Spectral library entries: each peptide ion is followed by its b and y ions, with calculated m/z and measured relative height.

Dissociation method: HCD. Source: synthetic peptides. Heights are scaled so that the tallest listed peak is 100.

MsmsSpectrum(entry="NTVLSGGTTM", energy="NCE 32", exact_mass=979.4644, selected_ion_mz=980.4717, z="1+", peak_mz=[666.313, 553.229, 515.282, 428.250, 315.166, 251.106, 216.098], RelativeIntensity=[15, 18, 11, 24, 100, 23, 75], assignment=["y7", "y6", "b5", "b4", "b3", "y2", "b2"])

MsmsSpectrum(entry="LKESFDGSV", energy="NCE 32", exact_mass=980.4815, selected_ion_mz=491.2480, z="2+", peak_mz=[868.405, 864.410, 777.378, 720.356, 611.267, 605.329, 524.235, 458.261, 389.193, 377.167, 371.229, 360.682, 262.140, 242.186, 205.118, 118.086], RelativeIntensity=[27, 28, 22, 11, 3, 17, 15, 10, 3, 16, 19, 4, 4, 31, 92, 100], assignment=["y8", "b8", "b7", "b6", "y6", "b5", "y5", "b4", "b7^2", "y4", "b3", "b6^2", "y3", "b2", "y2", "y1"])

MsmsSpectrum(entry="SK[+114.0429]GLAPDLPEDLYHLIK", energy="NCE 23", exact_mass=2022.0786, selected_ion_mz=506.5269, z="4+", peak_mz=[1127.609, 1030.557, 901.514, 896.484, 783.400, 762.409, 726.890, 678.364, 673.403, 620.850, 571.320, 565.310, 564.308, 515.782, 510.340, 508.608, 500.283, 484.929, 448.745, 414.236, 393.747, 392.203, 387.199, 376.541, 373.281, 334.690, 330.177, 286.164, 260.197, 250.645, 147.113], RelativeIntensity=[4, 2, 3, 8, 34, 5, 46, 13, 3, 12, 50, 21, 100, 2, 2, 6, 12, 88, 5, 3, 1, 5, 1, 24, 1, 3, 2, 7, 2, 2, 2], assignment=["y9", "y8", "y7", "b8", "b7", "y13^2", "y12^2", "y11^2", "y5", "y10^2", "b5", "y15^3", "y9^2", "y8^2", "y4", "y13^3", "b4", "y12^3", "b8^2", "y10^3", "y6^2", "b7^2", "b3", "y9^3", "y3", "b6^2", "b2", "b5^2", "y2", "b4^2", "y1"])

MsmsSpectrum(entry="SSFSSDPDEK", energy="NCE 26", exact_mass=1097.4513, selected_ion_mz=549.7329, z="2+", peak_mz=[1011.427, 924.395, 777.326, 690.294, 611.231, 603.262, 506.217, 488.235, 462.701, 409.172, 322.140, 276.155, 175.071, 147.113], RelativeIntensity=[3, 54, 100, 48, 3, 11, 3, 48, 31, 7, 7, 12, 27, 2], assignment=["y9", "y8", "y7", "y6", "b6", "y5", "y9^2", "y4", "y8^2", "b4", "b3", "y2", "b2", "y1"])

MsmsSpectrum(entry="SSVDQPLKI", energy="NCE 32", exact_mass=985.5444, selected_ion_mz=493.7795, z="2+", peak_mz=[899.520, 812.488, 727.362, 713.419, 614.278, 598.392, 517.225, 470.334, 450.263, 406.747, 389.167, 373.281, 274.140, 260.197, 175.071, 132.102], RelativeIntensity=[11, 49, 4, 72, 3, 17, 7, 100, 3, 3, 15, 7, 5, 75, 56, 13], assignment=["y8", "y7", "b7", "y6", "b6", "y5", "b5", "y4", "y8^2", "y7^2", "b4", "y3", "b3", "y2", "b2", "y1"])

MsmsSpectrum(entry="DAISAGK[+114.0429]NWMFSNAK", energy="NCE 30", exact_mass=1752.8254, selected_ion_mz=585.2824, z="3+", peak_mz=[1296.615, 997.456, 883.413, 871.427, 784.388, 727.846, 697.334, 684.330, 648.811, 620.301, 566.293, 442.210, 419.225, 387.187, 332.193, 300.155, 218.150, 187.071, 147.113], RelativeIntensity=[7, 54, 36, 9, 20, 73, 79, 21, 21, 17, 100, 3, 41, 7, 15, 34, 16, 56, 22], assignment=["y10", "y8", "y7", "b8", "y13^2", "y12^2", "y6", "y11^2", "y10^2", "y9^2", "y5", "y7^2", "y4", "b4", "y3", "b3", "y2", "b2", "y1"])

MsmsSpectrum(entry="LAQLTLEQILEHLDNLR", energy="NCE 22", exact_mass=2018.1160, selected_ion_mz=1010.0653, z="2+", peak_mz=[1845.012, 1731.928, 1706.944, 1617.885, 1593.859, 1502.858, 1492.812, 1389.774, 1379.728, 1252.715, 1250.685, 1123.672, 1122.627, 953.523, 918.005, 897.504, 896.458, 853.975, 797.433, 769.445, 767.416, 640.403, 630.357, 527.319, 517.273, 426.271, 402.246, 313.187, 288.203, 185.128, 175.119], RelativeIntensity=[14, 6, 7, 23, 27, 21, 20, 15, 42, 27, 41, 42, 27, 11, 31, 48, 80, 21, 15, 29, 100, 16, 39, 18, 54, 9, 64, 35, 13, 4, 35], assignment=["b16", "b15", "y14", "b14", "y13", "b13", "y12", "b12", "y11", "b11", "y10", "b10", "y9", "y16^2", "y15^2", "b8", "y7", "y14^2", "y13^2", "b7", "y6", "b6", "y5", "b5", "y4", "b4", "y3", "b3", "y2", "b2", "y1"])

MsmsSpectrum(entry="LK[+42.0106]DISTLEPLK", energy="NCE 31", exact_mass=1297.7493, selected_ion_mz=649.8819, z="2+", peak_mz=[1185.672, 1015.567, 942.514, 900.540, 787.456, 700.424, 599.376, 593.340, 512.308, 486.292, 399.224, 357.250, 284.197, 260.197, 147.113], RelativeIntensity=[11, 100, 2, 24, 38, 10, 5, 11, 4, 8, 37, 54, 38, 2, 7], assignment=["y10", "y9", "b8", "y8", "y7", "y6", "y5", "y10^2", "b4", "y4", "b3", "y3", "b2", "y2", "y1"])

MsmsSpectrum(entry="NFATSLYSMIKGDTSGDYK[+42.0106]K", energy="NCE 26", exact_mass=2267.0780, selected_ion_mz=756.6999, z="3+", peak_mz=[1471.710, 1253.637, 1140.553, 1012.458, 1003.991, 968.472, 917.948, 874.432, 840.410, 817.890, 739.362, 736.359, 692.842, 652.330, 627.322, 570.780, 480.282, 434.203, 333.156, 317.218, 262.119, 147.113], RelativeIntensity=[2, 3, 6, 12, 100, 62, 28, 10, 3, 21, 3, 15, 2, 2, 2, 2, 6, 2, 16, 2, 29, 7], assignment=["y13", "y11", "y10", "y9", "y18^2", "y17^2", "y16^2", "y15^2", "y7", "y14^2", "y6", "y13^2", "y12^2", "y5", "y11^2", "y10^2", "y3", "b4", "b3", "y2", "b2", "y1"])

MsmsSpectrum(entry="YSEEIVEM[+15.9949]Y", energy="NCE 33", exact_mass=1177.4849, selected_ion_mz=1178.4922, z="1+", peak_mz=[850.383, 721.340, 670.312, 622.272, 557.228, 509.188, 458.159, 380.145, 329.117, 251.103, 182.081], RelativeIntensity=[2, 4, 2, 20, 5, 100, 9, 29, 49, 26, 8], assignment=["b7", "b6", "y5", "b5", "y4", "b4", "y3", "b3", "y2", "b2", "y1"])

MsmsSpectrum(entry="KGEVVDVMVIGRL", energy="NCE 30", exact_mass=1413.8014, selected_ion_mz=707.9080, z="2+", peak_mz=[1286.714, 1229.692, 1100.650, 1070.591, 1001.581, 957.507, 902.513, 858.439, 787.486, 727.398, 688.417, 642.361, 628.330, 557.377, 513.303, 458.309, 414.235, 345.224, 315.166, 288.203, 186.124, 132.102], RelativeIntensity=[57, 21, 39, 6, 100, 13, 98, 11, 66, 18, 51, 21, 35, 21, 33, 24, 47, 22, 31, 3, 12, 6], assignment=["y12", "y11", "y10", "b10", "y9", "b9", "y8", "b8", "y7", "b7", "y6", "b12^2", "b6", "y5", "b5", "y4", "b4", "y3", "b3", "y2", "b2", "y1"])

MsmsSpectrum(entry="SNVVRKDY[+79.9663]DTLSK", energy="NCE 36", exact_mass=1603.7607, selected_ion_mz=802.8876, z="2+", peak_mz=[1371.630, 1258.546, 1157.499, 1042.472, 921.360, 806.333, 799.442, 729.835, 686.319, 684.415, 629.777, 579.253, 556.320, 521.740, 448.277, 400.219, 347.229, 301.151, 234.145, 202.082, 147.113], RelativeIntensity=[17, 12, 53, 4, 4, 13, 34, 11, 5, 10, 10, 25, 17, 6, 32, 4, 15, 26, 100, 49, 28], assignment=["b11", "b10", "b9", "b8", "y7", "y6", "b7", "b12^2", "b11^2", "b6", "b10^2", "b9^2", "b5", "b8^2", "y4", "b4", "y3", "b3", "y2", "b2", "y1"])

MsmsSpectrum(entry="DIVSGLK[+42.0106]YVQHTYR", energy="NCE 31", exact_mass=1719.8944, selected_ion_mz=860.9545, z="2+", peak_mz=[1393.722, 1306.690, 1249.669, 1136.585, 966.479, 803.416, 746.899, 704.347, 697.365, 653.849, 625.338, 576.289, 568.796, 439.230, 229.118, 175.119], RelativeIntensity=[100, 47, 73, 72, 86, 50, 30, 48, 52, 12, 19, 36, 21, 17, 73, 18], assignment=["y11", "y10", "y9", "y8", "y7", "y6", "y12^2", "y5", "y11^2", "y10^2", "y9^2", "y4", "y8^2", "y3", "b2", "y1"])